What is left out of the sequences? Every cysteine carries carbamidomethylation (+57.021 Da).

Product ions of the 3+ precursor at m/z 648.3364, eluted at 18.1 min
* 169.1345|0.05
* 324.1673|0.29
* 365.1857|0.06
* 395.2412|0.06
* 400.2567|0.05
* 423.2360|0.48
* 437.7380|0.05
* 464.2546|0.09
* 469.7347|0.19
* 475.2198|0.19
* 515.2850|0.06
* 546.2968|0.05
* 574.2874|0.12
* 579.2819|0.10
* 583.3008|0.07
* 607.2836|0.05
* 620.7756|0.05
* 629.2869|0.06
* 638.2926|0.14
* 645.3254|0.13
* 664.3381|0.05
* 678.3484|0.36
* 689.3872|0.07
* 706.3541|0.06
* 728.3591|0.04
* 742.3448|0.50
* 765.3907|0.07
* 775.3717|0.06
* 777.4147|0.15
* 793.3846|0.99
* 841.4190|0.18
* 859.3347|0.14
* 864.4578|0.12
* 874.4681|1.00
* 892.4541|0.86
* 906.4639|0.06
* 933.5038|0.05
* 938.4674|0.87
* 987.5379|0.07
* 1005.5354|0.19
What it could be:
1. SVHVPSGEVLPVYDVAM[Oxidation]K | 0.99
Elemental formula: C87H139N21O27S; Theoretical neutral mass: 1941.9870 Da; Matched intensity: 88%; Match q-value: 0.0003; Source protein: aconitate hydratase (BN1205_067770, B9Q836); Measured neutral mass: 1941.987 Da; Residues whose order the peaks leave open: S1-H3, P5-G7, A16-K18
Labelled peaks: y3 at 365.1857, y4 at 464.2546, y5 at 579.2819, y6 at 742.3448, y7 at 841.4190, y8 at 938.4674, y8^2+ at 469.7347, b3 at 324.1673, b4 at 423.2360, b7 at 664.3381, b8 at 793.3846, b9 at 892.4541, b10 at 1005.5354, y4-CH4SO at 400.2567, y5-CH4SO at 515.2850, y6-CH4SO at 678.3484, y7-CH4SO at 777.4147, y8-CH4SO at 874.4681, y8-CH4SO^2+ at 437.7380, b8-H2O at 775.3717, a4 at 395.2412, a8 at 765.3907, a9 at 864.4578, int. PVYD at 475.2198, int. PVYDV at 574.2874, int. PVYDVA at 645.3254

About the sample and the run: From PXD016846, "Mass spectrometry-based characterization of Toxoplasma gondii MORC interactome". The study's record names Toxoplasma gondii RH and Toxoplasma gondii PRU. The study asks which proteins bind the Toxoplasma gondii MORC protein, a transcriptional repressor of sexual commitment. HA-Flag-tagged MORC was affinity purified from tachyzoites of two strains (RH and Pru, both lacking ku80), and the co-purified proteins were separated by gel and identified by tandem mass spectrometry. Recorded for this sample: genotype: HA-Flag-tagged MORC, ku80 knockout; material: parasite cell extract, affinity purified eluate gel band; treatment: anti-FLAG pull-down of MORC. Digested with trypsin.